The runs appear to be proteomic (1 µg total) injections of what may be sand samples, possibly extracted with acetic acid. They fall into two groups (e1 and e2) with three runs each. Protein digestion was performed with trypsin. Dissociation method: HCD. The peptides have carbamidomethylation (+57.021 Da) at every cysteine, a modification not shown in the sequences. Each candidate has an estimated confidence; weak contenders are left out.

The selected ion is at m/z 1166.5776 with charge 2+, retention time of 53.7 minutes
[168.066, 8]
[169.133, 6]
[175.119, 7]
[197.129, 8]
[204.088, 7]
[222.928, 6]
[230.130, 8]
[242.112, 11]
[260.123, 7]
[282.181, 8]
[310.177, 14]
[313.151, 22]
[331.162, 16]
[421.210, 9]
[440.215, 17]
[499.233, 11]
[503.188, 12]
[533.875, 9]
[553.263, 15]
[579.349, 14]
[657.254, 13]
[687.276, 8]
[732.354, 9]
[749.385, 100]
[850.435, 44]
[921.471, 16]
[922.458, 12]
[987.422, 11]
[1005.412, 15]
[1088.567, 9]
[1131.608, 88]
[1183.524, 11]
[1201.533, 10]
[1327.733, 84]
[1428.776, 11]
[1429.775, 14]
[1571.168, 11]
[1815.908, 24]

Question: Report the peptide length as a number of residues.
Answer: The peptide is 23 residues long.

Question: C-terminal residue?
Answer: Lysine (K).

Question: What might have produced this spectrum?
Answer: TGTAWGSGDATPVPLATPVNEYK [99%]

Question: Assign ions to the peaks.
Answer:
| m/z | ion |
|---|---|
| 169.133 | internal PV-CO |
| 197.129 | internal PV |
| 242.112 | b3-H2O+ |
| 260.123 | b3+ |
| 282.181 | internal PLA |
| 310.177 | y2+ |
| 313.151 | b4-H2O+ |
| 331.162 | b4+ |
| 421.210 | y3-H2O+ |
| 440.215 | internal PVNE |
| 499.233 | b5-H2O+ |
| 553.263 | y4+ |
| 579.349 | internal PVPLAT |
| 732.354 | y6-NH3+ |
| 749.385 | y6+ |
| 850.435 | y7+ |
| 921.471 | y8+ |
| 987.422 | b11-H2O+ |
| 1131.608 | y10+ |
| 1327.733 | y12+ |
| 1428.776 | y13+ |
| 1429.775 | y13+ 13C |
| 1815.908 | y18+ |

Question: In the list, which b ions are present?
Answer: b3 and b4.

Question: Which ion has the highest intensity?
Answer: For m/z 749.385, the assignment is y6+: the last 6 residues (PVNEYK), charge 1+.

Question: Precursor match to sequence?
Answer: Calculated m/z 1166.5764 implies an error of +1.0 ppm.